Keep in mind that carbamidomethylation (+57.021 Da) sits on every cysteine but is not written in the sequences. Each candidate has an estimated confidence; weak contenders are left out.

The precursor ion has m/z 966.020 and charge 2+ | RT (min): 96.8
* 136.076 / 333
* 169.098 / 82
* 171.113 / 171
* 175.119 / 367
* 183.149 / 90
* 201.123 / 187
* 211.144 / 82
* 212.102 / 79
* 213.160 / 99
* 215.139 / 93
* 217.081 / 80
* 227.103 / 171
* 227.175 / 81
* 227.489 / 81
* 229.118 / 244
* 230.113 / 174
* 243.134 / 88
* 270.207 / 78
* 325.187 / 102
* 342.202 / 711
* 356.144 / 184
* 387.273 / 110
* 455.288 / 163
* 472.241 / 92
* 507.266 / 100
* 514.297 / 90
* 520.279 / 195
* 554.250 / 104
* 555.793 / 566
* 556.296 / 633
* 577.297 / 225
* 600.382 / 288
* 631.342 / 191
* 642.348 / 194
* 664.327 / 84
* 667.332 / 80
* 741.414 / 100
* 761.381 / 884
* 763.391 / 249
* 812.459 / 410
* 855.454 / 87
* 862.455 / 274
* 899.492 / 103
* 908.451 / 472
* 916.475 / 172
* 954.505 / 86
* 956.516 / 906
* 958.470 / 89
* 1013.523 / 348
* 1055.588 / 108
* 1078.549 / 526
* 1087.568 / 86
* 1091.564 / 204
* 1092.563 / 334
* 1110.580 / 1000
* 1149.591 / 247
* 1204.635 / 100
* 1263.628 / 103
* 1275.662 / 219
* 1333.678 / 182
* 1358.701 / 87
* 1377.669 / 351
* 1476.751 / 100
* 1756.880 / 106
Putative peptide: LDILVNNAGIFPSGPFEK, probability 99%
Formula: C90H139N21O26
Intensity explained: 31%
Backbone bonds with an ion: 12 of 17
Taxon: Myxococcus xanthus
Order not shown by the fragments: L1-D2, G9-I10, P15-K18
Peaks accounted for:
* 136.076 / 333 ?
* 169.098 / 82 ?
* 171.113 / 171 ?
* 175.119 / 367 ?
* 183.149 / 90 ?
* 201.123 / 187 a2
* 211.144 / 82 ?
* 212.102 / 79 ?
* 213.160 / 99 ?
* 215.139 / 93 ?
* 217.081 / 80 ?
* 227.103 / 171 ?
* 227.175 / 81 ?
* 227.489 / 81 ?
* 229.118 / 244 b2
* 230.113 / 174 ?
* 243.134 / 88 ?
* 270.207 / 78 ?
* 325.187 / 102 ?
* 342.202 / 711 b3
* 356.144 / 184 ?
* 387.273 / 110 ?
* 455.288 / 163 b4
* 472.241 / 92 ?
* 507.266 / 100 ?
* 514.297 / 90 ?
* 520.279 / 195 y4
* 554.250 / 104 ?
* 555.793 / 566 ?
* 556.296 / 633 ?
* 577.297 / 225 y5
* 600.382 / 288 ?
* 631.342 / 191 ?
* 642.348 / 194 ?
* 664.327 / 84 y6
* 667.332 / 80 ?
* 741.414 / 100 ?
* 761.381 / 884 y7
* 763.391 / 249 ?
* 812.459 / 410 ?
* 855.454 / 87 ?
* 862.455 / 274 ?
* 899.492 / 103 ?
* 908.451 / 472 y8
* 916.475 / 172 ?
* 954.505 / 86 ?
* 956.516 / 906 ?
* 958.470 / 89 ?
* 1013.523 / 348 ?
* 1055.588 / 108 ?
* 1078.549 / 526 y10
* 1087.568 / 86 ?
* 1091.564 / 204 ?
* 1092.563 / 334 ?
* 1110.580 / 1000 ?
* 1149.591 / 247 y11
* 1204.635 / 100 ?
* 1263.628 / 103 y12
* 1275.662 / 219 ?
* 1333.678 / 182 ?
* 1358.701 / 87 ?
* 1377.669 / 351 y13
* 1476.751 / 100 y14
* 1756.880 / 106 ?

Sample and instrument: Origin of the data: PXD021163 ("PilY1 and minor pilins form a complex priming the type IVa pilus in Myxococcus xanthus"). Organism of origin: Myxococcus xanthus DK 1622. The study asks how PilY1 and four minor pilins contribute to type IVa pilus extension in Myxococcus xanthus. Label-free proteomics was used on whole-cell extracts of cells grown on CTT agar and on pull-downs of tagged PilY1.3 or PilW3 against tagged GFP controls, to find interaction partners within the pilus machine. Sample conditions: strain: DK1622 derivative. Proteolysis: trypsin. The instrument in this experiment was Q Exactive.